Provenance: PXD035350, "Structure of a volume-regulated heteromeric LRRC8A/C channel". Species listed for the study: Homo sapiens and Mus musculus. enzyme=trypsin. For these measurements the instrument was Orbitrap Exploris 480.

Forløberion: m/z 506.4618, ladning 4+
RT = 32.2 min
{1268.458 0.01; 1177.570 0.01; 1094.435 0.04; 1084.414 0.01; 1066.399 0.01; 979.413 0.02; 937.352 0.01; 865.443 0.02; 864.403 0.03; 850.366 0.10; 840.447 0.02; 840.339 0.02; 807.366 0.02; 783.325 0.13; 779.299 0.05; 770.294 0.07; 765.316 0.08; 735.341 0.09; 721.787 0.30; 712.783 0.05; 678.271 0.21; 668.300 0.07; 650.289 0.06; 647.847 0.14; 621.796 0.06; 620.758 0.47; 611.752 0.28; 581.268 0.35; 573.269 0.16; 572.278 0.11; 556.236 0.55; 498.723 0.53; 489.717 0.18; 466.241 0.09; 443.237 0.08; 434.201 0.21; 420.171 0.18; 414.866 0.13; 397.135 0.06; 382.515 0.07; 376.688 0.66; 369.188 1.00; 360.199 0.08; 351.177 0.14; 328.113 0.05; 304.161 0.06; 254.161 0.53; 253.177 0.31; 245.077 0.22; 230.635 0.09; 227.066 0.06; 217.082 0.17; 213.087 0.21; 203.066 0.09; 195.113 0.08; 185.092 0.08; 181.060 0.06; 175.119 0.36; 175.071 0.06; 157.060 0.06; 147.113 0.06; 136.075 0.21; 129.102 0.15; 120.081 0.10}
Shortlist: {"RPDPDSDEDEDYERER": 0.99}
Molecular formula: C80H119N25O37 | Mass error: -0.9 ppm | Cleavages seen: 13 of 15 | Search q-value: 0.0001 | Order taken from the database: R1-P2, Y12-E13
What each peak is: 369.188 (b3), 376.688 (y5(2+)), 556.236 (y8(2+)), 254.161 (b2), 498.723 (y7(2+)), 620.758 (y9(2+)), 175.119 (y1), 581.268 (b5), 721.787 (y11(2+)), 611.752 (y9-H2O(2+)), 245.077 (internal DE), 434.201 (y6(2+)), 213.087 (internal PD), 136.075 (immonium Y), 678.271 (y10(2+)), 489.717 (y7-H2O(2+)), 217.082 (internal DE-CO), 351.177 (b3-H2O), 783.325 (b7), 572.278 (y4-NH3), 850.366 (y6-NH3), 735.341 (y5-NH3), 466.241 (b4), 203.066 (internal DS), 230.635 (y3(2+)), 443.237 (y3-NH3), 765.316 (b7-H2O), 185.092 (internal PD-CO), 668.300 (b6), 770.294 (y12-H2O(2+)), 650.289 (b6-H2O), 227.066 (internal DE-H2O), 304.161 (y2), 175.071 (internal DS-CO), 712.783 (y11-H2O(2+)), 779.299 (y12(2+)), 328.113 (internal DPD), 1094.435 (y8-NH3), 979.413 (y7-NH3)